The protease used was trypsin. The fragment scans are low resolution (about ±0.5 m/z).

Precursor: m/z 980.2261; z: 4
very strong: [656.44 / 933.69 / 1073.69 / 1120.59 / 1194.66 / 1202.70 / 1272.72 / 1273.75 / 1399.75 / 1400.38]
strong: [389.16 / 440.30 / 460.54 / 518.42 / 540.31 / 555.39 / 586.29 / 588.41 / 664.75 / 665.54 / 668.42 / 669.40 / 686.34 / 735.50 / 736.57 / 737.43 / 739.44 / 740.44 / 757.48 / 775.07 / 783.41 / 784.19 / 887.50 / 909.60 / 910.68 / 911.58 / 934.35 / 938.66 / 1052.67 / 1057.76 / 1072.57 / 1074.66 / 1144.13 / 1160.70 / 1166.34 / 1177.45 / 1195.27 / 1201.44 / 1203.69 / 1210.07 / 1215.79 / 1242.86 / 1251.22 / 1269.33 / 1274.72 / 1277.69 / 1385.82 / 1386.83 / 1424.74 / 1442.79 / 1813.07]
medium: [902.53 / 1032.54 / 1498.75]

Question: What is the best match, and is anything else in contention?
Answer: IC[Carbamidomethyl]DPGLTSFEPEALGNLVEGMDFHKFYFENLLSK [0.99]

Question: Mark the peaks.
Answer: b3 (389.16), y4 (460.54), b6 (656.44), y6-NH3 (686.34), b7 (757.48), y24 3+ (933.69), y15 2+ (938.66), y17 2+ (1052.67), b28 3+ (1072.57), b10 (1120.59), y9 (1160.70), y19 2+ (1166.34), y31 3+ (1177.45), y20 2+ (1194.66), y32 3+ (1215.79), y21 2+ (1251.22), y33 3+ (1269.33), y22-H2O 2+ (1277.69), y24 2+ (1399.75)

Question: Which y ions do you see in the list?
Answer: y4, y9, y15, y17, y19, y20, y21, y24, y31, y32 and y33.